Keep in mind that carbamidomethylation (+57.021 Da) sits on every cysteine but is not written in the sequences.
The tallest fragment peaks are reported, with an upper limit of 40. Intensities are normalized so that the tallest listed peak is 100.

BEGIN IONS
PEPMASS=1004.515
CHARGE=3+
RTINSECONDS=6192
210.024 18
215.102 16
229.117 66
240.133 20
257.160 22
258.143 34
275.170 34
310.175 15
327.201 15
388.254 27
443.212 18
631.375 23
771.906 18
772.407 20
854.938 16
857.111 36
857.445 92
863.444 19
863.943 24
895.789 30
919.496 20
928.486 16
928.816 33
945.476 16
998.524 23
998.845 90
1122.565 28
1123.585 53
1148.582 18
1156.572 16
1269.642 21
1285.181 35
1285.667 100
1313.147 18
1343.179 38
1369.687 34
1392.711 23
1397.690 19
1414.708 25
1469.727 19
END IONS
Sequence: EVVDPTKCNLLAEKQYGFCKGSVIQK
Match probability: 0.90
Measured neutral mass: 3010.523 Da | Stretches of unproven order: E1-V2, V3-D4, P5-L10, A12-E13, G17-F18, C19-K20, G21-V23, Q25-K26
Explained peaks: int(VD) = 215.10, b2 = 229.12, y2-H2O = 257.16, y2-NH3 = 258.14, y2 = 275.17, b3-H2O = 310.18, int(PTK) = 327.20, y3 = 388.25, b4 = 443.21, y6 = 631.38, y13^2 = 771.91, y13^2 iso1 = 772.41, b15^2 = 863.44, b15^2 iso1 = 863.94, y8 = 919.50, y16^2 = 928.49, parent-NH3^3 = 998.85, y10 = 1123.59, b10 = 1156.57, b11 = 1269.64, y12-NH3 = 1397.69, y12 = 1414.71, b13 = 1469.73

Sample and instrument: The study's record names Homo sapiens and Mus musculus. The protease here was trypsin. The peptides were measured on Q Exactive.